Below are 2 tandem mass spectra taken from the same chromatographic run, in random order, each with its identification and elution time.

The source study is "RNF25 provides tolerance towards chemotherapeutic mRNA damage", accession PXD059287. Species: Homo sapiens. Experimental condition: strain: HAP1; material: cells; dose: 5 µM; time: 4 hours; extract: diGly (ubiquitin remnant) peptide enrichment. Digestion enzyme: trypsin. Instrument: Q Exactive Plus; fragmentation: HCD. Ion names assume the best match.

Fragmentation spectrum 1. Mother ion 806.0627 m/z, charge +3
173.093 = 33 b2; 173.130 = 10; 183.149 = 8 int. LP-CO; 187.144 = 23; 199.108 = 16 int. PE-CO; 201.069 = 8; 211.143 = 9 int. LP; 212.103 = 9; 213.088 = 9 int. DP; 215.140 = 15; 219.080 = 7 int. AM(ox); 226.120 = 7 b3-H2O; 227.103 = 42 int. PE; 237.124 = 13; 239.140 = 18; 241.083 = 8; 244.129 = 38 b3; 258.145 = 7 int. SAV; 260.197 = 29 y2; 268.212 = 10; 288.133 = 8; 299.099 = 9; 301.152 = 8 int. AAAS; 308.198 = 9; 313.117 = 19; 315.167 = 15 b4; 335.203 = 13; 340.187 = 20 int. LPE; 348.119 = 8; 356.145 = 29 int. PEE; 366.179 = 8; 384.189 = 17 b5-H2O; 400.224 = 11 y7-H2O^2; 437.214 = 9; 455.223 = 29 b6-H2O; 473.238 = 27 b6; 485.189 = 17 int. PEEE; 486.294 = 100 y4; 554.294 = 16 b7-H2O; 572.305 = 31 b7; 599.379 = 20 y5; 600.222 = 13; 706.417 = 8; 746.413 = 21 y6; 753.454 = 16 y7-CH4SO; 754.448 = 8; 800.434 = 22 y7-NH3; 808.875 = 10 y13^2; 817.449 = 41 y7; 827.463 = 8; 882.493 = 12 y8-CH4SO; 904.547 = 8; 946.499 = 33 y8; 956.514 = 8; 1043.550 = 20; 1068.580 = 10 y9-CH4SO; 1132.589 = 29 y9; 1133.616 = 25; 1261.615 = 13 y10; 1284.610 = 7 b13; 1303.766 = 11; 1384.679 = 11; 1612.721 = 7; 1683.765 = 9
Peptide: TAAASAVLDPEEEWEAM(ox)LPELK
Estimated confidence: 0.99
Eluted at 75.9 min

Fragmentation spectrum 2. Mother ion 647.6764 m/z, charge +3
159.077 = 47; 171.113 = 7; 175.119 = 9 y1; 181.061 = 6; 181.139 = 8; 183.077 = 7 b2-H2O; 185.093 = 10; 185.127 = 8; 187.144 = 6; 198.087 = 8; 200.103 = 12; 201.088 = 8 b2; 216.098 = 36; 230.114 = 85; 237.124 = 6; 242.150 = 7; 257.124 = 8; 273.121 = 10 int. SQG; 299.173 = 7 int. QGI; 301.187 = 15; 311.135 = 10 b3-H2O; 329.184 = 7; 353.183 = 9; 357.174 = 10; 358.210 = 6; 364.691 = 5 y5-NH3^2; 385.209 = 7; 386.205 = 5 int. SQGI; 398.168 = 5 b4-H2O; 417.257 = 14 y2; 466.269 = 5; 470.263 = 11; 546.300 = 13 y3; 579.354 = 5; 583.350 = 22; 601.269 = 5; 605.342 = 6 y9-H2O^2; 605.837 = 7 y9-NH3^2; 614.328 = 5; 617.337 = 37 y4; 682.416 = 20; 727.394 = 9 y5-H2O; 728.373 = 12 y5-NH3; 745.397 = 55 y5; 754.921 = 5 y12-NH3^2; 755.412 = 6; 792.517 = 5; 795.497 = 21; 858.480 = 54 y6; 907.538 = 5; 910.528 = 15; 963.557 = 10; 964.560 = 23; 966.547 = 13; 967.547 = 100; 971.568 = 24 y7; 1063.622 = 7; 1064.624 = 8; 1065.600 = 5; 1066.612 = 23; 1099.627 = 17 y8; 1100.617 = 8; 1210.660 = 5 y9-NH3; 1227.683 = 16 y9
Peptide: (ac)-ASQSQGIQQLLQAEK(gg)R
Estimated confidence: 0.99
Eluted at 59.2 min